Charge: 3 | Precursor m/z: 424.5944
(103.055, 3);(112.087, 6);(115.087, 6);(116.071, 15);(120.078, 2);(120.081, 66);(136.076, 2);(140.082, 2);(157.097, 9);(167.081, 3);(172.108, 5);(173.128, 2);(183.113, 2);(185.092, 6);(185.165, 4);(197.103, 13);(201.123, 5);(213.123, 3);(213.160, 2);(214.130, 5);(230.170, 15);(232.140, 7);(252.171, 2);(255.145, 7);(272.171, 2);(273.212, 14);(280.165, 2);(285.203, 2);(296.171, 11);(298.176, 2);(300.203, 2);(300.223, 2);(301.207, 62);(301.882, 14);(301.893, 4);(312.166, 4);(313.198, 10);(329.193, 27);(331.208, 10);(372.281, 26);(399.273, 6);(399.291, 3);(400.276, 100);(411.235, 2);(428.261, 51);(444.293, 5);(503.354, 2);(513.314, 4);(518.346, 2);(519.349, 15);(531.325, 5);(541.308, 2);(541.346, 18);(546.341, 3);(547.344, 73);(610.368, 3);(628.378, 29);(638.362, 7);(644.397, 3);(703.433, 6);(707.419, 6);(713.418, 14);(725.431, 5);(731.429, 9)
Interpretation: [TMT6plex]-AVFPSIVGRP
ID confidence: near certain, 99%
Modified residues: a TMT 6/10/11-plex tag on the N-terminus | Theoretical neutral mass: 1270.7600 Da | Mass error: +1.0 ppm | Matched intensity: 83% | Cleavages seen: 9 of 9 | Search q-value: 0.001 | Precursor neutral mass: 1270.761 Da | Order taken from the database: none
Ions assigned:
(103.055, 3) ?;(112.087, 6) imm R-NH3;(115.087, 6) ?;(116.071, 15) y1;(120.078, 2) ?;(120.081, 66) imm F;(136.076, 2) ?;(140.082, 2) ?;(157.097, 9) VG internal;(167.081, 3) PS-H2O internal;(172.108, 5) ?;(173.128, 2) SI-CO internal;(183.113, 2) SI-H2O internal;(185.092, 6) PS internal;(185.165, 4) IV-CO internal;(197.103, 13) ?;(201.123, 5) SI internal;(213.123, 3) ?;(213.160, 2) IV internal;(214.130, 5) GR internal;(230.170, 15) cleaved tag;(232.140, 7) ?;(252.171, 2) ?;(255.145, 7) y2-NH3;(272.171, 2) y2;(273.212, 14) a1;(280.165, 2) PSI-H2O internal;(285.203, 2) ?;(296.171, 11) ?;(298.176, 2) PSI internal;(300.203, 2) ?;(300.223, 2) ?;(301.207, 62) b1;(301.882, 14) ?;(301.893, 4) ?;(312.166, 4) y3-NH3;(313.198, 10) VGR internal;(329.193, 27) y3;(331.208, 10) ?;(372.281, 26) a2;(399.273, 6) ?;(399.291, 3) ?;(400.276, 100) b2;(411.235, 2) y4-NH3;(428.261, 51) y4;(444.293, 5) ?;(503.354, 2) ?;(513.314, 4) ?;(518.346, 2) ?;(519.349, 15) a3;(531.325, 5) ?;(541.308, 2) ?;(541.346, 18) y5;(546.341, 3) ?;(547.344, 73) b3;(610.368, 3) y6-H2O;(628.378, 29) y6;(638.362, 7) ?;(644.397, 3) b4;(703.433, 6) a5;(707.419, 6) y7-H2O;(713.418, 14) b5-H2O;(725.431, 5) y7;(731.429, 9) b5

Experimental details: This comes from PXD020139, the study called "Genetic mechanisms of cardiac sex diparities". Organism(s): Mus musculus. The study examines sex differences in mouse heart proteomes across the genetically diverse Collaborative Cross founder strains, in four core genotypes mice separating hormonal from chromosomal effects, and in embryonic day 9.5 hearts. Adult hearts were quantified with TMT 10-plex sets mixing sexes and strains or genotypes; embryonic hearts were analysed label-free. Sample details: material: heart; mixed conditions: sexes and strains or genotypes in one TMT set; fraction: 3. Peptides were generated by digestion with trypsin. Spectra from Q Exactive HF, fragmentation method HCD.